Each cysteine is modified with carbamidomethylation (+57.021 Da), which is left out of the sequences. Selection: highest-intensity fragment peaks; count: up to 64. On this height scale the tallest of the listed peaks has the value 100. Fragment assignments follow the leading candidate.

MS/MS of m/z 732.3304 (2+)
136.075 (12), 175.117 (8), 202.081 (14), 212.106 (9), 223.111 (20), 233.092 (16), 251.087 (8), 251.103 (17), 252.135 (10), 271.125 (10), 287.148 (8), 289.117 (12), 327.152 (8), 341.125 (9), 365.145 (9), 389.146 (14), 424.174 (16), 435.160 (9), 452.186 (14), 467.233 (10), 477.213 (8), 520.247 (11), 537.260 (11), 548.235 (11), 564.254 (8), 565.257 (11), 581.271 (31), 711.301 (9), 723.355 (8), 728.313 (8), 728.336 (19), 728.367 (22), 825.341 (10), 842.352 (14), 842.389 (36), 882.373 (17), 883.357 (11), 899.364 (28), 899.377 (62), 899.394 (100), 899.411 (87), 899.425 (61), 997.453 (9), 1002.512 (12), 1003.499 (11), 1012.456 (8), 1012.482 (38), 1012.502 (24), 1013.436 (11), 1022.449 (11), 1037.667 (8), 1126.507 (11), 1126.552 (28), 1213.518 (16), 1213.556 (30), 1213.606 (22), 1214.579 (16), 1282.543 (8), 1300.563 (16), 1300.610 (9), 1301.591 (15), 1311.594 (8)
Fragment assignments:
imm(Y) 136.075
y1 175.117
a2 223.111
b2-H2O 233.092
b2 251.103
b4-NH3 435.160
b4 452.186
y3 467.233
b5-NH3 548.235
b5 565.257
y4 581.271
y5-NH3 711.301
y5 728.336
y6-NH3 825.341
y6 842.389
y7-NH3 882.373
y7 899.394
b9 997.453
y8 1012.482
y9 1126.507
y10 1213.556
y11 1300.610
Possible peptides:
1) YSSNLGNFNYER (0.99)
Modified residues: none; Calculated mass: 1462.6477 Da; Mass error: -1.0 ppm; Matched intensity: 40%; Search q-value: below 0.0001; Observed mass: 1462.646 Da

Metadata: The specimen is from Homo sapiens. Experimental condition: material: induced pluripotent stem cells; strain: 32R1-P32. The sample was digested using trypsin. Which instrument? TripleTOF 5600.